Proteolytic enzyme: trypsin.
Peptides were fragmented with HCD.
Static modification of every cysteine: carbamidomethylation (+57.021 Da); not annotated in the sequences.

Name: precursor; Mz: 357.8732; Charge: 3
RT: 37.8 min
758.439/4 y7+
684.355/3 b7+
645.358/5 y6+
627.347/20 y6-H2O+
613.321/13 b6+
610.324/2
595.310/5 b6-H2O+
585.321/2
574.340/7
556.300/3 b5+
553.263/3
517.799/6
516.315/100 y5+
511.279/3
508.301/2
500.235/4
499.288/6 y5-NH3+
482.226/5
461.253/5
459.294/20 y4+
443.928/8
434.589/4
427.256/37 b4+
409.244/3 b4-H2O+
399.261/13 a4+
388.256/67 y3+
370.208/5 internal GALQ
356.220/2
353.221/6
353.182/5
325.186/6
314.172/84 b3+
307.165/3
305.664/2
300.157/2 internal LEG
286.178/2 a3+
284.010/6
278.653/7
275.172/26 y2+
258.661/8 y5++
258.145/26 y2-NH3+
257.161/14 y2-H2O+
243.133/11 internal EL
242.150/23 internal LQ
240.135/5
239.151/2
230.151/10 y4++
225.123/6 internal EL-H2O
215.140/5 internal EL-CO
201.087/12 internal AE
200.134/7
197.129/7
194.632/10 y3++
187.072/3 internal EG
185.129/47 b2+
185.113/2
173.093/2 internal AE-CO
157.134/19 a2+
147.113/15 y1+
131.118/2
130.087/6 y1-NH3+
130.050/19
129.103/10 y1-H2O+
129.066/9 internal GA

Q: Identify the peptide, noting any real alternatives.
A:
#1 LAELEGALQK - confident

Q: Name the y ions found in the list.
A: y1, y2, y3, y4, y5, y6 and y7.

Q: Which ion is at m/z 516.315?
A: m/z 516.315 corresponds to y5+, i.e. the last 5 residues (GALQK), charge 1+.

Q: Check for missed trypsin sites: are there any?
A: None present.